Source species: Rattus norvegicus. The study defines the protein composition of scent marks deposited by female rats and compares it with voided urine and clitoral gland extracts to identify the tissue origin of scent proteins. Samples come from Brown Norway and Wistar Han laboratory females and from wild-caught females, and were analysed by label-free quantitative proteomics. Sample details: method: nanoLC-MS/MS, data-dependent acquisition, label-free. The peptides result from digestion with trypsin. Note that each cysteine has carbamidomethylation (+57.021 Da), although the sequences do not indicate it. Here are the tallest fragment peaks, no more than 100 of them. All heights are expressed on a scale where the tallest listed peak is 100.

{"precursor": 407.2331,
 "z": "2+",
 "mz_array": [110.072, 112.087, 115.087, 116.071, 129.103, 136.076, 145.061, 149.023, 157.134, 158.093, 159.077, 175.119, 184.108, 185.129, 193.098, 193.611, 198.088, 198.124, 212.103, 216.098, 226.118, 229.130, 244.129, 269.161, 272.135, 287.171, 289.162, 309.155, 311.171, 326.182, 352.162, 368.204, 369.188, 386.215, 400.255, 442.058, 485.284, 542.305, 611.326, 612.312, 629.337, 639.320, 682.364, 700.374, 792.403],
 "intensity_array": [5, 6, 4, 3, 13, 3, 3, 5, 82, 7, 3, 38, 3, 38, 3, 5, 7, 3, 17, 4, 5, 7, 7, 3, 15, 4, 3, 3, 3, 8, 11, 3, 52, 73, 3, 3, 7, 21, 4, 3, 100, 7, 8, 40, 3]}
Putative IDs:
1) LASGVPNR (confident)
PTMs: none | Chemical formula: C34H60N12O11 | Precursor error: +1.5 ppm | Backbone bonds with an ion: 7 of 7 | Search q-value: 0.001 | Measured neutral mass: 812.452 Da
Fragment annotation: 112.087 -> R-17 immonium | 145.061 -> int SG | 157.134 -> a2 | 158.093 -> y1-17 | 159.077 -> int AS | 175.119 -> y1 | 184.108 -> int PN-28 | 185.129 -> b2 | 198.088 -> int ASG-18 | 212.103 -> int PN | 216.098 -> int ASG | 226.118 -> int SGV-18 | 244.129 -> int SGV | 272.135 -> y2-17 | 289.162 -> y2 | 311.171 -> b4-18 | 368.204 -> y3-18 | 369.188 -> y3-17 | 386.215 -> y3 | 485.284 -> y4 | 542.305 -> y5 | 611.326 -> y6-18 | 612.312 -> y6-17 | 629.337 -> y6 | 682.364 -> y7-18 | 700.374 -> y7